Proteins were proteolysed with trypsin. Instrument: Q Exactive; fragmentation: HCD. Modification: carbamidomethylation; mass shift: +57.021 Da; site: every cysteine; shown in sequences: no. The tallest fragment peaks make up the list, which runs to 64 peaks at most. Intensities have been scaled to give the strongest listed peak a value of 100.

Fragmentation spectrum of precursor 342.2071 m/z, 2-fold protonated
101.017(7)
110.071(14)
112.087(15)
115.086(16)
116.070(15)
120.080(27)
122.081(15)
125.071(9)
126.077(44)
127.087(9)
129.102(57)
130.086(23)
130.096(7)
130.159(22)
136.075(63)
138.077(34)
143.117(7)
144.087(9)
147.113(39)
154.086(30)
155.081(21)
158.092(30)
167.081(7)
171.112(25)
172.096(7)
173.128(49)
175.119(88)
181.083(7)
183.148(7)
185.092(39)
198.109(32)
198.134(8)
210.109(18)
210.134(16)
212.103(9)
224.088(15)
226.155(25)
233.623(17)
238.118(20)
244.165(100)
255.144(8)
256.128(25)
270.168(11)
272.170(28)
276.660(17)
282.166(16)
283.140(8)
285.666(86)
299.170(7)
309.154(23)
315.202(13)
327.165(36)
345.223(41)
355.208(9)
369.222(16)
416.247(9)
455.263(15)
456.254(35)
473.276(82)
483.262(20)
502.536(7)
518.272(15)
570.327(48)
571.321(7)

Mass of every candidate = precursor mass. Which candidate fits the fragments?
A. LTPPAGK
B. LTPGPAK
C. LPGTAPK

Choose C, LPGTAPK. The b and y ions that match come to 3 for A, 4 for B and 7 for C.

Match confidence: 0.99
Fragment assignments:
m/z 147.113: y1
m/z 244.165: y2
m/z 315.202: y3
m/z 416.247: y4
m/z 473.276: y5
m/z 570.327: y6
m/z 285.666: y6 2+
m/z 129.102: y1-H2O
m/z 130.086: y1-NH3
m/z 226.155: y2-H2O
m/z 455.263: y5-H2O
m/z 276.660: y6-H2O 2+
m/z 183.148: a2
m/z 238.118: int PGT-H2O
m/z 256.128: int PGT
m/z 327.165: int PGTA